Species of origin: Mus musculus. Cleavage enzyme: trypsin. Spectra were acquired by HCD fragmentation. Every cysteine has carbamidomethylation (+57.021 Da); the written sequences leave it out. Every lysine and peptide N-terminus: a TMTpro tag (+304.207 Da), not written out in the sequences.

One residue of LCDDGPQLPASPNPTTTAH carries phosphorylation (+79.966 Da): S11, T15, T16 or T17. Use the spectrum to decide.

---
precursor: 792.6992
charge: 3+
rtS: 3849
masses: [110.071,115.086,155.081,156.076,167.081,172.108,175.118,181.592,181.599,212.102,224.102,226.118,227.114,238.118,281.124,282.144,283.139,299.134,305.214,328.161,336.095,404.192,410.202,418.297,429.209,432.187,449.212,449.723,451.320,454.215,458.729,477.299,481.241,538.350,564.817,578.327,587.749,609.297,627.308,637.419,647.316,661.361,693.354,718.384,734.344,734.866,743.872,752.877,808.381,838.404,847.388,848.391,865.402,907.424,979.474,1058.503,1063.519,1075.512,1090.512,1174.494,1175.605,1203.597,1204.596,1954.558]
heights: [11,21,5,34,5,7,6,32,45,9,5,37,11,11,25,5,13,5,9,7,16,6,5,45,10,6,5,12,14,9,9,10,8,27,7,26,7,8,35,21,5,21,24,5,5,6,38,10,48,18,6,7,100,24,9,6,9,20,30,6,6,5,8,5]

Site: S11. Peptide: LCDDGPQLPAS[Phospho]PNPTTTAH. For y(6) at 627.308 and y(8) at 838.404, S11 gives a match and placement on T15 gives none. It is S11, and not T16, that fits y(4) at 429.209, y(6) at 627.308 and y(8) at 838.404. S11 accounts for y(4) at 429.209, y(6) at 627.308 and y(8) at 838.404, which T17 cannot do.

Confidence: 99%
Peak identities: 156.076 y(1) | 227.114 y(2) | 328.161 y(3) | 429.209 y(4) | 627.308 y(6) | 838.404 y(8) | 418.297 b(1) | 578.327 b(2) | 693.354 b(3) | 808.381 b(4) | 865.402 b(5) | 1090.512 b(7) | 1203.597 b(8) | 609.297 y(6)-H2O | 907.424 y(9)-H3PO4 | 454.215 y(9)-H3PO4 2+ | 1075.512 y(11)-H3PO4 | 847.388 b(5)-H2O | 1175.605 a(8) | 155.081 internal-GP | 212.102 internal-PN | 226.118 internal-PQ | 283.139 internal-GPQ | 336.095 internal-PAS[Phospho] | 410.202 internal-PNPT | 110.071 H immonium | 305.214 cleaved tag